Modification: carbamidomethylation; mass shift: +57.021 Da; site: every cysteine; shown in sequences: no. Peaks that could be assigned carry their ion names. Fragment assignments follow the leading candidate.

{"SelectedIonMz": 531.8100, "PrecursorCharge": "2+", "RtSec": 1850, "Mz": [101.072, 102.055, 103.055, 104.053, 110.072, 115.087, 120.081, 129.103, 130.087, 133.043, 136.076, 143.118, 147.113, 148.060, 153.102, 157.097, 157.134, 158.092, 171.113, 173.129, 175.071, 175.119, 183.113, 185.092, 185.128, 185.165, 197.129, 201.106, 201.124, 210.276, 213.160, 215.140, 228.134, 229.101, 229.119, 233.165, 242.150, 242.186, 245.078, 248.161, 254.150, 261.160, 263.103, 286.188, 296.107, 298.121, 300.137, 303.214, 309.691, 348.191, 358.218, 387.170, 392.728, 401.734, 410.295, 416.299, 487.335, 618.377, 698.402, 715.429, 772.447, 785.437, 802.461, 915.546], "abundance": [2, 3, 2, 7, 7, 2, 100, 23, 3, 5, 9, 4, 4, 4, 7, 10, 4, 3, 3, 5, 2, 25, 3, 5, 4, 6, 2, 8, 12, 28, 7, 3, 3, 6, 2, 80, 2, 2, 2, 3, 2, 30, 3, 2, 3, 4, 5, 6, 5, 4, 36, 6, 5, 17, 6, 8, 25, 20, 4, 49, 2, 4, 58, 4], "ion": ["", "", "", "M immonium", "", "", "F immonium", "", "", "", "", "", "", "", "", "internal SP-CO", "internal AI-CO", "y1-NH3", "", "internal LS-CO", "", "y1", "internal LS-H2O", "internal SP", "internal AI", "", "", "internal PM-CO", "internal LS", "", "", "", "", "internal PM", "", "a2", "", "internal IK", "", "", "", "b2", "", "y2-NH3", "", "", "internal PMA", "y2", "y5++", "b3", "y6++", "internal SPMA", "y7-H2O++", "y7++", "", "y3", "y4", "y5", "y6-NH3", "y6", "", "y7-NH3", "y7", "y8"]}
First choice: FLSPMAIKR
Conf.: very strong
Mods: none | Molecular formula: C49H83N13O11S | Mass error: -0.1 ppm | Explained intensity: 78% | Bonds covered: 8 of 8 | Measured neutral mass: 1061.605 Da

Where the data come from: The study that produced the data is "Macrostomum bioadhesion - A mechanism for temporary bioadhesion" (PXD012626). This sample is of Macrostomum lignano origin. Experimental condition: strain: DV1. The peptides result from digestion with trypsin. The instrument in this experiment was Q Exactive; ions were fragmented by HCD.